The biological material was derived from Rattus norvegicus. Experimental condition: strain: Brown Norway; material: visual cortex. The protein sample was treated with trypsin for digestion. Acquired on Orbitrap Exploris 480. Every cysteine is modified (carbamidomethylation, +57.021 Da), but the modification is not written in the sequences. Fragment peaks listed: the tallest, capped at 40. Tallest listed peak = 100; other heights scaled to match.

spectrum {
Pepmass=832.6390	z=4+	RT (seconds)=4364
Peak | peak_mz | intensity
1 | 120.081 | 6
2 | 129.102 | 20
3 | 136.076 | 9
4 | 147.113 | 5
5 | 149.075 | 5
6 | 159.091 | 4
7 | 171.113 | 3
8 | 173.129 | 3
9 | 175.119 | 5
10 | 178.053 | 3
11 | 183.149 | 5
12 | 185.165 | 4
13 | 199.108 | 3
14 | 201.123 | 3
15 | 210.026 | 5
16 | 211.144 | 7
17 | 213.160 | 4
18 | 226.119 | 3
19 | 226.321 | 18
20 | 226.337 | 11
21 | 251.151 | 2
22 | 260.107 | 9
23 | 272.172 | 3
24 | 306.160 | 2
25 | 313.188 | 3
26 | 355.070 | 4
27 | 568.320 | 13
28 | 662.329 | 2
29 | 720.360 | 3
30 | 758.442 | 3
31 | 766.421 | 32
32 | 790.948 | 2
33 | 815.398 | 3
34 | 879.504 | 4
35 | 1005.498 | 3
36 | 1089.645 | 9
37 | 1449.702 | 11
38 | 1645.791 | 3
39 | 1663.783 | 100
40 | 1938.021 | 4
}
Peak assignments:
120.081: immonium F
175.119: y1
226.119: PGA internal
260.107: b2
272.172: y2
313.188: PSK internal
568.320: y6
766.421: y8
879.504: y9
1089.645: y11
Proposed peptide: MQPSKFPEEGGFGDEDETEQPLLPTPGAAPR - 0.60; something unlisted - 0.40